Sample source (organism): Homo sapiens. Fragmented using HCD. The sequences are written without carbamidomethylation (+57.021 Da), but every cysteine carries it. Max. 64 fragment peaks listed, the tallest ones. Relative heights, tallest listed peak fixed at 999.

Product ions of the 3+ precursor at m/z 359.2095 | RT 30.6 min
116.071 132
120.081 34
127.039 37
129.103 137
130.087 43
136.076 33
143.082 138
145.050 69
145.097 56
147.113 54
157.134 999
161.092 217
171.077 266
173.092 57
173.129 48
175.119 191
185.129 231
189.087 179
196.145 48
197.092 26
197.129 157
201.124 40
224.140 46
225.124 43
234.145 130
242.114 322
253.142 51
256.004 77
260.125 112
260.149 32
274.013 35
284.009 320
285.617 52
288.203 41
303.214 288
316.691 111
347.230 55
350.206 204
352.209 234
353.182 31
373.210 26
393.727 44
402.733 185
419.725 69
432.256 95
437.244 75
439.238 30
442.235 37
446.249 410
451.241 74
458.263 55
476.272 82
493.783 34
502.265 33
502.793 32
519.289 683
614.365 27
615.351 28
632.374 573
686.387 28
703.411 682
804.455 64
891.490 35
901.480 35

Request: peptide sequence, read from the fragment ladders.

Taking the precursor at m/z 359.2095 with its charge of 3+, we get a neutral mass of 1074.607 Da.

y fragments, read from the C-terminus, starting with one water and one proton (19.018):
y1 175.119: +156.101 = R
y2 303.214: +128.095 = K
y3 432.256: +129.042 = E
y4 519.289: +87.033 = S
y5 632.374: +113.085 = L/I
y6 703.411: +71.037 = A
y7 804.455: +101.044 = T
y8 891.490: +87.035 = S
Interval from the last y ion to the full peptide (MH+): 184.12 = a gap, perhaps A + L/I

b ions, from the N-terminus, starting at a proton (1.007):
b2 185.129: +184.122 = a gap, perhaps A + L/I
b4 373.210: +188.081 = a gap, perhaps G + M, or S + T

That gives {184.122}STALSEKR; these steps do not settle the rest. Leu and Ile weigh the same, so both are written L.

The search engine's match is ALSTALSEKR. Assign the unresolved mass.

184.122 Da is AL, whose residues add up to 184.121.
Total: 1074.603 Da calculated, 1074.607 Da from the precursor.

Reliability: confident
Labelled peaks: {"TA-CO internal": 145.097, "a2": 157.134, "ST-CO internal": 161.092, "ST-H2O internal": 171.077, "TA internal": 173.092, "LS-CO internal": 173.129, "y1": 175.119, "b2": 185.129, "ST internal": 189.087, "LS internal": 201.124, "STA-H2O internal": 242.114, "STA internal": 260.125, "y4++": 260.149, "y2": 303.214, "y5++": 316.691, "y6++": 352.209, "b4": 373.210, "y7-H2O++": 393.727, "y7++": 402.733, "y3": 432.256, "y8-H2O++": 437.244, "y8++": 446.249, "LSEK internal": 458.263, "y9-H2O++": 493.783, "y4-NH3": 502.265, "y9++": 502.793, "y4": 519.289, "y5-H2O": 614.365, "y5-NH3": 615.351, "y5": 632.374, "y6-NH3": 686.387, "y6": 703.411, "y7": 804.455, "y8": 891.490}